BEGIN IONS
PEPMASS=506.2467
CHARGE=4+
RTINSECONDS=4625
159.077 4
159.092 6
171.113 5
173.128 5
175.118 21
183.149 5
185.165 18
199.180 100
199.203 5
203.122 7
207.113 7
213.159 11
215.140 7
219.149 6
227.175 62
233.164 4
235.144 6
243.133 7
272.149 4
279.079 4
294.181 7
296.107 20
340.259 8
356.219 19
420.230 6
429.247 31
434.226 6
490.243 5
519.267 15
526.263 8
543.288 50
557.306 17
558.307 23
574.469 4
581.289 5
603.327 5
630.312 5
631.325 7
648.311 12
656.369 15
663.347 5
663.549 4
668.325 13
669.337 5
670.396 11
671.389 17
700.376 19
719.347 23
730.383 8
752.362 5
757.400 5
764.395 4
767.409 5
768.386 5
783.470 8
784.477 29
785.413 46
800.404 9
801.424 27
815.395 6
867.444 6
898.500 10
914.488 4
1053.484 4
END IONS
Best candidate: C(+57.02)YVYVRPDHLAEGWTR [90%]
Formula: C91H132N26O25S
Measured neutral mass: 2020.958 Da
Order taken from the database: C1-V3, Y4-V5, R6-D8, H9-L10, G13-T15
Labelled peaks: 159.092 (immonium W) | 175.118 (y1) | 296.107 (a2) | 519.267 (y4) | 648.311 (y5) | 669.337 (y11 2+) | 719.347 (y6) | 752.362 (b12 2+) | 800.404 (y13 2+) | 815.395 (y7-NH3) | 1053.484 (b8)
Looks chimeric with: IIEIPGVDR, charge 2, m/z 506.30; its peaks: 227.175 (b2) | 356.219 (b3) | 543.288 (y5) | 656.369 (y6) | 785.413 (y7) | 898.500 (y8)

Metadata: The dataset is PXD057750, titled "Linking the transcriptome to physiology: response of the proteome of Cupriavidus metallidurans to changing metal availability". The sample comes from Cupriavidus metallidurans CH34. Cupriavidus metallidurans CH34 and its plasmid-free derivative AE104 were challenged with a toxic metal mix or starved of metals with EDTA and compared with untreated controls. Label-free bottom-up proteomics measured the proteome changes after 3 hours (1.5 cell duplications), in soluble and membrane fractions. The sample: medium: Tris-buffered mineral salt medium with sodium gluconate. Protein digestion was performed with trypsin. Tandem mass spectra were obtained on Orbitrap Exploris 480 by means of HCD fragmentation.